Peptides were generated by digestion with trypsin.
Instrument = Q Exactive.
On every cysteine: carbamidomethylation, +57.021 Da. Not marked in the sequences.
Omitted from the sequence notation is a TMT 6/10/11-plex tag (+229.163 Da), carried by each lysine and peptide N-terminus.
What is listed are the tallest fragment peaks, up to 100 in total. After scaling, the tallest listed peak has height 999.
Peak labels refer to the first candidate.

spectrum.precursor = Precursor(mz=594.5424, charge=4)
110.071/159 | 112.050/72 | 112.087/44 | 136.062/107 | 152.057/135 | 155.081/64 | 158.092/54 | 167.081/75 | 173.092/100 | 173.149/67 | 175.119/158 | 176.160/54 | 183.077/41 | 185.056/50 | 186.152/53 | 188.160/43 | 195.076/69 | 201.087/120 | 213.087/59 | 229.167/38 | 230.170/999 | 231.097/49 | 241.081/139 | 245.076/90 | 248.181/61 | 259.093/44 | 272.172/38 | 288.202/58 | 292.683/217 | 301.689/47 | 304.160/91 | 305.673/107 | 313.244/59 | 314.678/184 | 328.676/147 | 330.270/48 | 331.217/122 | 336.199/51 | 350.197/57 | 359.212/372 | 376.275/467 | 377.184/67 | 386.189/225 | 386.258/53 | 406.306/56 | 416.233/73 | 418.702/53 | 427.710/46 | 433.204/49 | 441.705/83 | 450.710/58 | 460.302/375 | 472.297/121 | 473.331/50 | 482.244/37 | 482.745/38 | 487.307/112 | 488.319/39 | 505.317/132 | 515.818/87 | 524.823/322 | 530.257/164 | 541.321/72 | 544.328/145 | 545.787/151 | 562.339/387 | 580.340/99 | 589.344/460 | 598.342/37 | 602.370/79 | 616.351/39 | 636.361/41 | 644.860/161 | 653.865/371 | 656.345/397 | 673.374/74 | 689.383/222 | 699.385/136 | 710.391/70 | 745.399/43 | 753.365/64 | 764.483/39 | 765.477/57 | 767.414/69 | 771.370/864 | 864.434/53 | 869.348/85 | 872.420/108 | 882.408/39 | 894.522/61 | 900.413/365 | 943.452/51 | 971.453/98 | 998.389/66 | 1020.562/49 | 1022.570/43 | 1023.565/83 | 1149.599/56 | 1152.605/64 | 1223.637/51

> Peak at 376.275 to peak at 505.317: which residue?
Delta = 129.042; match: glutamate (E) (residue mass 129.043).

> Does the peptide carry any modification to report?
Yes, this peptide has phosphorylation on S3.

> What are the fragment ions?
[(173.092, "internal EA-CO"), (183.077, "internal EA-H2O"), (201.087, "internal EA"), (230.170, "tag ion"), (231.097, "internal EE-CO"), (241.081, "internal EE-H2O"), (245.076, "internal DE"), (259.093, "internal EE"), (331.217, "a1"), (359.212, "b1"), (376.275, "y1"), (460.302, "y4^2"), (472.297, "b2"), (487.307, "y2-H2O"), (505.317, "y2"), (515.818, "y5-H2O^2"), (524.823, "y5^2"), (541.321, "b3-H3PO4"), (544.328, "y3-H2O"), (562.339, "y3"), (580.340, "y6-H2O^2"), (589.344, "y6^2"), (598.342, "internal EEK-H2O"), (616.351, "internal EEK"), (644.860, "y7-H2O^2"), (653.865, "y7^2"), (656.345, "b4-H3PO4"), (673.374, "internal EEKG"), (689.383, "y8^2"), (745.399, "y9-NH3^2"), (771.370, "b5-H3PO4"), (869.348, "b5"), (900.413, "b6-H3PO4"), (971.453, "b7-H3PO4"), (998.389, "b6")]

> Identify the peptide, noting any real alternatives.
- EIS(+79.97)DDEAEEEKGEK (near certain)

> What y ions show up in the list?
y1, y2, y3, y4, y5, y6, y7 and y8.

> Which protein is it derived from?
Heat shock protein HSP 90-beta (HSP90AB1, P08238), residues 224 to 237; the same sequence is also encoded elsewhere (other genes: 1).

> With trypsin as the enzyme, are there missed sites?
The count is 1, after K11.

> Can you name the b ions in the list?
b1, b2, b5 and b6.